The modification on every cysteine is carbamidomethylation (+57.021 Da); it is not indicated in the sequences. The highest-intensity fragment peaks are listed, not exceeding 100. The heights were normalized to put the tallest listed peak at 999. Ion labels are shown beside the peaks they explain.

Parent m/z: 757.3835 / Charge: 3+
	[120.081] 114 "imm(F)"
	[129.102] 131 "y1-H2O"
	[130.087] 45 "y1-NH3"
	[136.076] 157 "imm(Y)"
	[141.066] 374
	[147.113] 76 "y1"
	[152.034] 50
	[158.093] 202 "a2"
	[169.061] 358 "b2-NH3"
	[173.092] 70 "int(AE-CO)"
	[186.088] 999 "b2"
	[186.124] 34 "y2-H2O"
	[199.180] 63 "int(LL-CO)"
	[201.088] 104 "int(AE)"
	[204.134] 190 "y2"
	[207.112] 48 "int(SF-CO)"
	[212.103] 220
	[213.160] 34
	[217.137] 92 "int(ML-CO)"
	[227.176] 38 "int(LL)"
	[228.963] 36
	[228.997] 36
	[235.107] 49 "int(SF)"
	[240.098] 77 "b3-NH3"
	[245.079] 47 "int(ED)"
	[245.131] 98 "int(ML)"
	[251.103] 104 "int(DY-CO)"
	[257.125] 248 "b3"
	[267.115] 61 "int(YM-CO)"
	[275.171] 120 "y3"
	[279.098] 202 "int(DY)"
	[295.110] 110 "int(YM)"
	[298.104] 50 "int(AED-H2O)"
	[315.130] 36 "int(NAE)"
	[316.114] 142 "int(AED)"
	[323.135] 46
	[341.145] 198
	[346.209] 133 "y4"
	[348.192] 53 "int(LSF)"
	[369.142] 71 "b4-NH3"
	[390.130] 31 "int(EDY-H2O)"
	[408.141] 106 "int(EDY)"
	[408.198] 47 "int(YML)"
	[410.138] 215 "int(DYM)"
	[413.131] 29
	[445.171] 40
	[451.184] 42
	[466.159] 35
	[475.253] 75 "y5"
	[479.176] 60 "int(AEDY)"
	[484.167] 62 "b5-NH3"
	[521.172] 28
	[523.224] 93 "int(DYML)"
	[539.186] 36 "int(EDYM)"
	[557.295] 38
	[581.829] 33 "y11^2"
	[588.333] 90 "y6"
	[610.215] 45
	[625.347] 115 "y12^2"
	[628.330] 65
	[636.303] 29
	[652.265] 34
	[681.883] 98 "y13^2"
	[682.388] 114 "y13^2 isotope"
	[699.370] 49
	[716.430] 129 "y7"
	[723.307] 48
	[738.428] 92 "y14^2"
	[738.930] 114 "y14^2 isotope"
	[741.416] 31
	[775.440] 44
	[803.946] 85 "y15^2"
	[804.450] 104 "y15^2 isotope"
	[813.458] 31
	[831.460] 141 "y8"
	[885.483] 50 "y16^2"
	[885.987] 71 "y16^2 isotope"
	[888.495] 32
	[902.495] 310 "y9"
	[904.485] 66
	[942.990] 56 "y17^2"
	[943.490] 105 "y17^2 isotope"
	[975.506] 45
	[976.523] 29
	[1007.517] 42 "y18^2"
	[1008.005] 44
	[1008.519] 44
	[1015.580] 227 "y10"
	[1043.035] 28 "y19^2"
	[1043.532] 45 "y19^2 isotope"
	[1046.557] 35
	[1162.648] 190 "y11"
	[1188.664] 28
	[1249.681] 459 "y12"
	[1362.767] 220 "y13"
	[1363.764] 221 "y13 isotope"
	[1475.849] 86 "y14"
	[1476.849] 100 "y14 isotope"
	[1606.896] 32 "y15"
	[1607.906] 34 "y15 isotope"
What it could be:
1) ANAEDYMLLSFLADKLEAAGK	99%
Monoisotopic mass: 2269.1300 Da | Matched intensity: 82% | Cleavages seen: 19 of 20 | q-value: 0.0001 | Neutral mass: 2269.129 Da

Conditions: The sample: organism: Metallosphaera javensis; material: whole cells; treatment: none (host monoculture). Proteins were proteolysed with trypsin. Recorded with HCD fragmentation (instrument: Orbitrap Exploris 480).